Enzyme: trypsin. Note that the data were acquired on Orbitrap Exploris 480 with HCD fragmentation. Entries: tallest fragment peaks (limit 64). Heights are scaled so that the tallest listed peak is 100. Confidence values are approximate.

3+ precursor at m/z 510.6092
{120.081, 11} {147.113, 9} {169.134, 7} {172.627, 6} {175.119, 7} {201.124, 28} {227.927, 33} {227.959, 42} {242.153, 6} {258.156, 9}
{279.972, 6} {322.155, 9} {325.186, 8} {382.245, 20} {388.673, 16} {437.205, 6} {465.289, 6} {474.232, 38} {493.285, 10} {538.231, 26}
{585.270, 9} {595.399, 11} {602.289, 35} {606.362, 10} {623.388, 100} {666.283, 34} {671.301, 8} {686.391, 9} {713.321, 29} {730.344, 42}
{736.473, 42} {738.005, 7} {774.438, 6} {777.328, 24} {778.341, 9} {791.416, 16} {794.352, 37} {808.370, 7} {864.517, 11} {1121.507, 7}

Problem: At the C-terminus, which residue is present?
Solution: R, that is, arginine.

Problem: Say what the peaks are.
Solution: b6 at 623.388; b7 at 736.473; y6-CH4SO at 730.344; y4-CH4SO at 474.232; y6 at 794.352; y5-CH4SO at 602.289; y5 at 666.283; y4 at 538.231; y6-NH3 at 777.328; b4 at 382.245; y6-H2O^2 at 388.673; b6-NH3 at 606.362; y2-CH4SO at 258.156; y2 at 322.155; internal-PVQ at 325.186; y1 at 175.119

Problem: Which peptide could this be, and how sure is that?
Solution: KGPVQLIQQSEM[Oxidation]R (prob. 99%)

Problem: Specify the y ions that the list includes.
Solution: y1, y2, y4, y5 and y6.